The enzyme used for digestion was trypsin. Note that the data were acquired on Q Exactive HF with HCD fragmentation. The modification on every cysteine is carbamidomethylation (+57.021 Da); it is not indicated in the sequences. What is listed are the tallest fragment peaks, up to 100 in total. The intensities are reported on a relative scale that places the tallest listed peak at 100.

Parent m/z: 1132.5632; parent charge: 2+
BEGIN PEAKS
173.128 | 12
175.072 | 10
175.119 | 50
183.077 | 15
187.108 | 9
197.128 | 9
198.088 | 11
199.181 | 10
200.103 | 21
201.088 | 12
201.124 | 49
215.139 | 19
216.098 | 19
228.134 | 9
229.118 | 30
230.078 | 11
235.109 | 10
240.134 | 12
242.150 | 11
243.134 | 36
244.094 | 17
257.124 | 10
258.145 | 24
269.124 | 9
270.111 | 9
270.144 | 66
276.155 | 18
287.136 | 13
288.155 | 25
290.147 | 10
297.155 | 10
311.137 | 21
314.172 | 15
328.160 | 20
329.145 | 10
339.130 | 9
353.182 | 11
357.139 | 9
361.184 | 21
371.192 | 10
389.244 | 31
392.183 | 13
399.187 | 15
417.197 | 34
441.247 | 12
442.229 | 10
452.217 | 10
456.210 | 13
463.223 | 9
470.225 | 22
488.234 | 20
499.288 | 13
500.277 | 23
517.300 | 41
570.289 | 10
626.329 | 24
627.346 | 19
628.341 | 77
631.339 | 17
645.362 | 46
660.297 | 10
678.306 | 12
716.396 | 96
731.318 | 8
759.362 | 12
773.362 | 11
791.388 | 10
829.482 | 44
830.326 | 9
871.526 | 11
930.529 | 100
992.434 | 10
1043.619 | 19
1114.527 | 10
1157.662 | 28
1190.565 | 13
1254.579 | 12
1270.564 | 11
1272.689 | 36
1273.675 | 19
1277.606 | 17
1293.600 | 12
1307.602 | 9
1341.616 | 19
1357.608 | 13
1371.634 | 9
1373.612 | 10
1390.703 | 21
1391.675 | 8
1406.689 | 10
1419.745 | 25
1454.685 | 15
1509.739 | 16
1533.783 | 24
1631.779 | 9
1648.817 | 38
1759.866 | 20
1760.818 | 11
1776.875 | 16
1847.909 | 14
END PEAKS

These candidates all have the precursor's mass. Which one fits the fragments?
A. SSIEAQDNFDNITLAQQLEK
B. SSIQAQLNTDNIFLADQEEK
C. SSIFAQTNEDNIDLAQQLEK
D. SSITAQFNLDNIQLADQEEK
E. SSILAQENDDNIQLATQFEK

Answer: A (SSIEAQDNFDNITLAQQLEK).

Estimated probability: 0.99
Peak assignments: 930.53: y8 | 716.40: y6 | 628.34: y5-NH3 | 270.14: b3-H2O | 201.12: internal-SI | 645.36: y5 | 829.48: y7 | 517.30: y4 | 1648.82: y14 | 243.13: internal-IE | 1272.69: y11 | 417.20: b4 | 389.24: y3 | 1157.66: y10 | 1419.75: y12 | 288.16: b3 | 258.15: y2-H2O | 1533.78: y13 | 500.28: y4-NH3 | 470.23: b5-H2O | 311.14: internal-EAQ-H2O | 200.10: internal-AQ | 488.23: b5 | 1759.87: y15-NH3 | 328.16: internal-AQQ | 215.14: internal-IT | 627.35: y5-H2O | 216.10: internal-QD-CO | 1043.62: y9 | 276.16: y2 | 244.09: internal-QD | 1776.88: y15 | 314.17: internal-IEA | 399.19: b4-H2O | 183.08: internal-EA-H2O | 1847.91: y16 | 499.29: y4-H2O | 173.13: internal-SI-CO | 201.09: internal-EA | 441.25: internal-LAQQ | 353.18: internal-QLE-H2O | 230.08: internal-DN | 242.15: internal-QL | 371.19: internal-QLE | 175.07: b2 | 329.15: internal-EAQ | 257.12: internal-QQ | 992.43: b9 | 442.23: internal-IEAQ | 197.13: internal-IT-H2O | 228.13: internal-NI | 1631.78: y14-NH3 | 731.32: b7